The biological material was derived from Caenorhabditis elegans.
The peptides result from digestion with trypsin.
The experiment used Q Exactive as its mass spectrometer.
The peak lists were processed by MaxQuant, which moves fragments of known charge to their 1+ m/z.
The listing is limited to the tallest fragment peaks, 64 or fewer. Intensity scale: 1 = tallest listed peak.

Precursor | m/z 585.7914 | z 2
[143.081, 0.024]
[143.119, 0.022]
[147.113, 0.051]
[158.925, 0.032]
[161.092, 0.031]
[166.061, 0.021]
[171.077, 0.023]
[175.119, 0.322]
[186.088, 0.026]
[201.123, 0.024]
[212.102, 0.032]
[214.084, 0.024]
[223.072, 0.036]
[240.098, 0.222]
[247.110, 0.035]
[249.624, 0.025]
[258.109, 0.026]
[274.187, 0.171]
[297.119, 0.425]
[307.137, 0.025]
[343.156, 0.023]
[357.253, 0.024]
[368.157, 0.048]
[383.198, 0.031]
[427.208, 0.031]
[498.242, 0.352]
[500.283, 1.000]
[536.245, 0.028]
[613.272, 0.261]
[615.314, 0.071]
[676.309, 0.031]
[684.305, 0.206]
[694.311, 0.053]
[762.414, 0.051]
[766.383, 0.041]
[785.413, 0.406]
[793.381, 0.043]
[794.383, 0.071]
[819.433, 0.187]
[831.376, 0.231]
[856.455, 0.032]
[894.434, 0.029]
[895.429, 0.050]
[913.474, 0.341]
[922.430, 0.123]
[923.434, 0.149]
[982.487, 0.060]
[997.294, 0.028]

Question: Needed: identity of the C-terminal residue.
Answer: Arginine, i.e. R.

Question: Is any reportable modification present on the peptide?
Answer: No, nothing to report.

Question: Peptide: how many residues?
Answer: It contains 11 residues.

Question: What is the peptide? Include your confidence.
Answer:
#1 EQGAGLDPEVR [very strong, 99%]

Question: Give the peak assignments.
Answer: 175.119 = y1, 274.187 = y2, 500.283 = y4, 615.314 = y5, 785.413 = y7, 856.455 = y8, 913.474 = y9, 258.109 = b2, 240.098 = b2-H2O, 297.119 = b3-H2O, 368.157 = b4-H2O, 186.088 = QG internal

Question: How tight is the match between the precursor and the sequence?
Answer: Computed m/z 585.7911, giving +0.5 ppm error.

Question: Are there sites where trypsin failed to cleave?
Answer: No missed sites.

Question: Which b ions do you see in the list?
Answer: b2.